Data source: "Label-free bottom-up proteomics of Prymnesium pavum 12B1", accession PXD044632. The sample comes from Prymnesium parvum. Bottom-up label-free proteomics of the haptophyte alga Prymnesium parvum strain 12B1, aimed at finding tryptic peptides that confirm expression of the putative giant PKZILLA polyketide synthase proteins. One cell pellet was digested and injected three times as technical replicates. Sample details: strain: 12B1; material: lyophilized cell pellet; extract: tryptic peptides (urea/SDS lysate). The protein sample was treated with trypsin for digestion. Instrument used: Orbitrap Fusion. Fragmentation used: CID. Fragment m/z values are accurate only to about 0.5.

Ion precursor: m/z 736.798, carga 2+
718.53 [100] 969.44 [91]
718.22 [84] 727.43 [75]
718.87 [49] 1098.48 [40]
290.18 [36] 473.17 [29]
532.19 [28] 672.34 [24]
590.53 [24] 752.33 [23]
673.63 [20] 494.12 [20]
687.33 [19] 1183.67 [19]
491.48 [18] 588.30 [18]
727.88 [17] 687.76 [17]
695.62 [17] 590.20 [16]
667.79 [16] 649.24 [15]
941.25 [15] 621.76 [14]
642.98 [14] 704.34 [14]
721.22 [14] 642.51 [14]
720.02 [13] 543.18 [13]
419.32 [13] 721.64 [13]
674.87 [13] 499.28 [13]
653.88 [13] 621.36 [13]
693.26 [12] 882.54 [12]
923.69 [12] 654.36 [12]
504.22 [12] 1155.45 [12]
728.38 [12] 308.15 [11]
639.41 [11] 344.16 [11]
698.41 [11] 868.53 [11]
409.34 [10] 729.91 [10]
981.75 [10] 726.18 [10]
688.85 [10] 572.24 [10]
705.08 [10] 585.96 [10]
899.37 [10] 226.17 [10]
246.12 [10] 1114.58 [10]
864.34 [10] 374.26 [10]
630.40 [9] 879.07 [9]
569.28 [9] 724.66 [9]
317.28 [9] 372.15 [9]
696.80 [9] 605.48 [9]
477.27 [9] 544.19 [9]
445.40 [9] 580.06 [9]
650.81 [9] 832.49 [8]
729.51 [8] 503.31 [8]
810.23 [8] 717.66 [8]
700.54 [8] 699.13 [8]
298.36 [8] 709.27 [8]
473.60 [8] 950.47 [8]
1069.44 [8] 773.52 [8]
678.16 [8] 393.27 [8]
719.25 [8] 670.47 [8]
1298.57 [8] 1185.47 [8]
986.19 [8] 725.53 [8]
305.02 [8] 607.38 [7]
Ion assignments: 290.18 y2, 419.32 y3, 504.22 b5, 532.19 y4, 543.18 b6-H2O, 642.98 y11++, 678.16 y5-NH3, 721.22 b7, 727.43 precursor-H2O++, 752.33 y6, 941.25 b9, 969.44 y8, 1098.48 y9, 1183.67 b11, 1298.57 b12
Sequence: STDAEGC[+57.0215]GYLEDR
Match confidence: 99%
Alternatives: none in contention
Modified residues: carbamidomethylation on C7 | Formula: C58H89N17O26S | Cleavages seen: 8 of 12 | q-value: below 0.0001 | Protein's organism: Prymnesium parvum | Stretches of unproven order: S1-T2, D3-A4, G6-C7, G8-Y9